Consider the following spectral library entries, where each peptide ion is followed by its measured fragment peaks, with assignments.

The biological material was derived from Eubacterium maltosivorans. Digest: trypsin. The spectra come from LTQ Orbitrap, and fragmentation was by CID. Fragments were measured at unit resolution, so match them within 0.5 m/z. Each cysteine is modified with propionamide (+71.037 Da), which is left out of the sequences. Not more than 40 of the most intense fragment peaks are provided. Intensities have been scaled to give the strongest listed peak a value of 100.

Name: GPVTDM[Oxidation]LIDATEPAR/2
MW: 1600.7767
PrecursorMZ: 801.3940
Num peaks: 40
343.18 53 y3
472.33 27 y4
573.45 23 y5
644.50 54 y6
657.49 17
705.47 19
730.49 17 b7
739.74 19
748.03 22
756.50 16
759.63 100 y7
760.84 32
769.51 73
774.75 29
778.53 20
779.59 26
780.48 32
782.77 76
783.80 53
784.69 44
788.72 26
790.01 22
792.28 79 parent-H2O++
803.55 28
824.58 24
825.31 35 b8-H2O
843.02 62
872.50 43 y8
915.87 20
958.30 50 b9
985.66 36 y9
1055.73 18
1089.35 20
1111.98 18
1130.37 29 b11
1132.55 27 y10
1241.27 43
1247.63 22 y11
1259.27 57
1348.59 38 y12
Estimated confidence: very strong, 99%

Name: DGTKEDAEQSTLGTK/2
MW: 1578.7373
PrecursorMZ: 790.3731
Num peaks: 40
286.51 7
304.92 10 y3
416.25 7
433.17 7
514.36 8
551.37 6
606.63 7
610.52 8
614.40 6
627.49 8
639.91 8
653.83 7 y12++
656.98 11
662.61 7
699.76 11
704.45 17 y13++
705.08 11
724.46 9
726.31 13
729.57 8
732.91 100 y14++
734.17 7 y7
740.78 13
754.95 8
762.26 7
768.64 8
771.95 14
772.56 51
773.54 17
781.60 61 parent-H2O++
782.38 10
847.62 6
863.48 7 y8
934.46 19 y9
1044.24 15 b10-NH3
1049.38 8 y10
1061.44 8 b10
1076.61 10
1178.29 12 y11
1441.11 8
Estimated confidence: very strong, 99%